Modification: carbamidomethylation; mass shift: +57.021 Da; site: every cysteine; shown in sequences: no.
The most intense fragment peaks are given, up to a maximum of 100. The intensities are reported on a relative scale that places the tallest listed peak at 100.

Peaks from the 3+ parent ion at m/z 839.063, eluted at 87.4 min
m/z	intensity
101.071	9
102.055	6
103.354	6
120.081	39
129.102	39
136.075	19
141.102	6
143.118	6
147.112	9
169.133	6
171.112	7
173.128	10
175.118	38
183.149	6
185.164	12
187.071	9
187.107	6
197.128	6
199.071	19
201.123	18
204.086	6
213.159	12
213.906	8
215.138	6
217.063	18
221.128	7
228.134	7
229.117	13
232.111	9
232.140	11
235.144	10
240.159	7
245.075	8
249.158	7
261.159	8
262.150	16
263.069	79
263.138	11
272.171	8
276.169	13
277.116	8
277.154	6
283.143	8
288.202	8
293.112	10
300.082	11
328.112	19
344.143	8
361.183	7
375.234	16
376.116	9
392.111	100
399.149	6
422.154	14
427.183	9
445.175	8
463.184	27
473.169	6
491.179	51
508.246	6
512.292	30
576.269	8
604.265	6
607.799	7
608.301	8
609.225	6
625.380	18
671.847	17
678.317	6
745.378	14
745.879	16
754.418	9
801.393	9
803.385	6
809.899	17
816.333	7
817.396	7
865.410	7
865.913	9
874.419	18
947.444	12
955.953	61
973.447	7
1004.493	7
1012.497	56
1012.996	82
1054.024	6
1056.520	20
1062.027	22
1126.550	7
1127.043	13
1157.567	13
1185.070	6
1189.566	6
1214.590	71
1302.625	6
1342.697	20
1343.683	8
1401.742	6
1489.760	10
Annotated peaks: 392.111 -> b3, 1012.996 -> y17++ isotope, 263.069 -> b2, 1214.590 -> y11, 955.953 -> y16++, 1012.497 -> y17++, 491.179 -> b4, 120.081 -> imm. F, 175.118 -> y1, 512.292 -> y4, 463.184 -> a4, 1062.027 -> y18++, 1342.697 -> y12, 1056.520 -> y9, 199.071 -> b2-CH4SO, 328.112 -> b3-CH4SO, 136.075 -> imm. Y, 625.380 -> y5, 874.419 -> y15++, 201.123 -> internal LS, 809.899 -> y14++, 671.847 -> y12++, 262.150 -> y2, 375.234 -> y3, 745.879 -> y13++ isotope, 422.154 -> internal YEE, 745.378 -> y13++, 276.169 -> internal FK, 1157.567 -> y10, 1127.043 -> y19++ isotope, 229.117 -> internal EV, 185.164 -> internal VI-CO, 213.159 -> internal VI, 947.444 -> y16-NH3++, 293.112 -> internal YE, 1489.760 -> y13, 173.128 -> internal LS-CO, 754.418 -> y6, 801.393 -> y14-NH3++, 427.183 -> b4-CH4SO, 865.913 -> y15-NH3++, 344.143 -> internal DEV, 608.301 -> y11++ isotope, 576.269 -> a5, 245.075 -> internal DE, 277.116 -> internal EF, 607.799 -> y11++, 865.410 -> y15-H2O++, 249.158 -> internal IY-CO, 1126.550 -> y19++, 817.396 -> parent-CH4SO+++, 473.169 -> b4-H2O, 277.154 -> internal IY, 102.055 -> imm. E, 604.265 -> b5
Best match: M(ox)DEVIYEEFKGTGNMELHLSR picked at isotope +1
Assignment confidence: 99%
Mods: oxidation on M1 | Molecular formula: C108H168N28O37S2 | Share of listed intensity explained: 76% | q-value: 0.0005 | Stretches of unproven order: M1-D2, G13-M15

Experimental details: The peptides result from digestion with trypsin. Recorded on Q Exactive HF.